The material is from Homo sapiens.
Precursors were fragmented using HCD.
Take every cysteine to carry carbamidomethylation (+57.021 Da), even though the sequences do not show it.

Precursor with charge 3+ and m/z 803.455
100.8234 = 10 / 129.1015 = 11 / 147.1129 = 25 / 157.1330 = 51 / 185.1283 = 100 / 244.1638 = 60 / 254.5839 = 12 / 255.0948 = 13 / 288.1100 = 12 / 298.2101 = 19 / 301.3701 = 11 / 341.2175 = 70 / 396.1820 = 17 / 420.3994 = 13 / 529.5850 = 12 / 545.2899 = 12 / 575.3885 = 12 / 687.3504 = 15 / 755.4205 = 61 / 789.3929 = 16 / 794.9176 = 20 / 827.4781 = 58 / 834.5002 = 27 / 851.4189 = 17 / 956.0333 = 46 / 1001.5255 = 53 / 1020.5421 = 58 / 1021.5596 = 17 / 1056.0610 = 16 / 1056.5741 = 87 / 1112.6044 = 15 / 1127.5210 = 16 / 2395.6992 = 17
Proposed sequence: ALLAEQEPQPERLVPVSPLPPK (90%)
PTMs: none | Formula: C110H182N28O32 | Intensity explained: 56% | Bonds covered: 9 of 21 | Neutral mass: 2407.343 Da
Fragment matches:
185.1283 b(2)
341.2175 y(3)
244.1638 y(2)
1020.5421 y(18)++
827.4781 y(15)++
157.1330 a(2)
956.0333 y(17)++
834.5002 y(8)
147.1129 y(1)
298.2101 b(3)
1056.0610 y(19)++
1112.6044 y(20)++
129.1015 y(1)-H2O